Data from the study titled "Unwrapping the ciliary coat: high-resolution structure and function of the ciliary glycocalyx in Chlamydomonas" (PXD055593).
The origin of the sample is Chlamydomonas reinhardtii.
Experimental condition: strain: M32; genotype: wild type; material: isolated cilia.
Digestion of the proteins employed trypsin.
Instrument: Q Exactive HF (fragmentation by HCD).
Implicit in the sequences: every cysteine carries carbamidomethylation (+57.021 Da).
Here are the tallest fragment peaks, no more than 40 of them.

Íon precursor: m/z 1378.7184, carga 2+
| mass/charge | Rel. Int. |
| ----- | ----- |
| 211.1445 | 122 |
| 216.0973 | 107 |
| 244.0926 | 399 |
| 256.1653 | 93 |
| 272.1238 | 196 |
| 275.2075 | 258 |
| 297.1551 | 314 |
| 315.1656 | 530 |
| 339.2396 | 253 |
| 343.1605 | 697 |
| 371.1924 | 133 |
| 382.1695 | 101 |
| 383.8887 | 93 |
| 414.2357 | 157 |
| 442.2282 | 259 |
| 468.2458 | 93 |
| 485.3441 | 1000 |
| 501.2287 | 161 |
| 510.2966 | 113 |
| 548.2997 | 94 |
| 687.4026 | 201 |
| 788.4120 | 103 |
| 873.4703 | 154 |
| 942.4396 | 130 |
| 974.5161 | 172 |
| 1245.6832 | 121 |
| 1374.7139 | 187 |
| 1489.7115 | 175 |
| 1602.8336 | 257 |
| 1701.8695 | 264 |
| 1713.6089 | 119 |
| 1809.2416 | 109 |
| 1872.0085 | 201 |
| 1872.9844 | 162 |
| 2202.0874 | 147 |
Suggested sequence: ADGVVIDSQGIVLDEASLTGESDPIKK
Match confidence: 0.99
Modified residues: none
Elemental formula: C118H198N30O45
Mass error: +3.4 ppm
Explained intensity: 81%
Bond coverage: 16 of 26
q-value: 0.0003
Protein's organism: Chlamydomonas reinhardtii
Observed mass: 2755.422 Da
Cleavage: one end was not made by the enzyme
Peak assignments:
m/z 211.1445: internal PI
m/z 216.0973: a3
m/z 244.0926: b3
m/z 256.1653: internal GVV
m/z 272.1238: internal DGV
m/z 275.2075: y2
m/z 315.1656: a4
m/z 339.2396: internal PIK
m/z 343.1605: b4
m/z 371.1924: internal DGVV
m/z 414.2357: a5
m/z 442.2282: b5
m/z 485.3441: y4
m/z 687.4026: y6
m/z 873.4703: y8
m/z 942.4396: b10
m/z 974.5161: y9
m/z 1245.6832: y12
m/z 1374.7139: y13
m/z 1489.7115: y14
m/z 1602.8336: y15
m/z 1701.8695: y16
m/z 1872.0085: y18
m/z 2202.0874: y21